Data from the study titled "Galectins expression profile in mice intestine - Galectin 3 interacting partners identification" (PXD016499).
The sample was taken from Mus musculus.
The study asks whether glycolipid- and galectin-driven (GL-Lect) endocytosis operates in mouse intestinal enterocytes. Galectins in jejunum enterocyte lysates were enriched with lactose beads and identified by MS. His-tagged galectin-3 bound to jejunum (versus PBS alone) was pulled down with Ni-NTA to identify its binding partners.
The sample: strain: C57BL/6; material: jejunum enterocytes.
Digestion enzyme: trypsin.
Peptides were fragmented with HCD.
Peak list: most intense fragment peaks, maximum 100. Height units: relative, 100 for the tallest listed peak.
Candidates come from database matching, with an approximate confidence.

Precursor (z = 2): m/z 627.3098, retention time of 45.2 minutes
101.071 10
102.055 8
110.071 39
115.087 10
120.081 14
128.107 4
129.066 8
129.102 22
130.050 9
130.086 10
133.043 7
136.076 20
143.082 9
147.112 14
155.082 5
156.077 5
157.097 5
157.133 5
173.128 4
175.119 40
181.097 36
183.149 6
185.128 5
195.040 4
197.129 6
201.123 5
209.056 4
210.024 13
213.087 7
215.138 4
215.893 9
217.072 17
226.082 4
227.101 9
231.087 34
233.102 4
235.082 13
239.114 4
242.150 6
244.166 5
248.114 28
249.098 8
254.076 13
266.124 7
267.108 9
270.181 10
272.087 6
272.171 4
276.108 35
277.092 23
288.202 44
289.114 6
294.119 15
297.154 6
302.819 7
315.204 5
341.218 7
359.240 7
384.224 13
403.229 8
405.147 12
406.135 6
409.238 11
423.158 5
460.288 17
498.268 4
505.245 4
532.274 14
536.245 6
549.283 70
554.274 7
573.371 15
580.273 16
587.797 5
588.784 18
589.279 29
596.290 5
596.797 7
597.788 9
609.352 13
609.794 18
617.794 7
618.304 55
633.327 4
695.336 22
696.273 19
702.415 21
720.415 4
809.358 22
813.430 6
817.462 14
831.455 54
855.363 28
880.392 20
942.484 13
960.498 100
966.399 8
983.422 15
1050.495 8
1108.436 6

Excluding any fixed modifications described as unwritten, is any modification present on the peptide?
Yes: acetylation on the N-terminus.

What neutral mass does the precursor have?
Using (m/z − 1.00728) × 2, the mass is 1252.605 Da.

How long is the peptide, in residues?
Residue count: 10.

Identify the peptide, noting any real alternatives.
1) [Acetyl]-NHEEEITALR [fairly high]

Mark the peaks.
mz,ion
102.055,imm E
110.071,imm H
129.066,a1
157.133,int. AL-CO
175.119,y1
185.128,int. AL
197.129,int. IT-H2O
215.138,int. IT
239.114,int. HE-CO
249.098,int. HE-H2O
266.124,a2
267.108,int. HE
276.108,b2-H2O
277.092,b2-NH3
288.202,y2
294.119,b2
359.240,y3
405.147,b3-H2O
406.135,b3-NH3
423.158,b3
460.288,y4
549.283,y9^2
573.371,y5
618.304,parent-H2O^2
702.415,y6
831.455,y7
942.484,y8-H2O
960.498,y8

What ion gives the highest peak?
The m/z 960.498 peak is y8, meaning the last 8 residues (EEEITALR), charge 1+.

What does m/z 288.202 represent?
It is y2 at m/z 288.202: the last 2 residues (LR), charge 1+.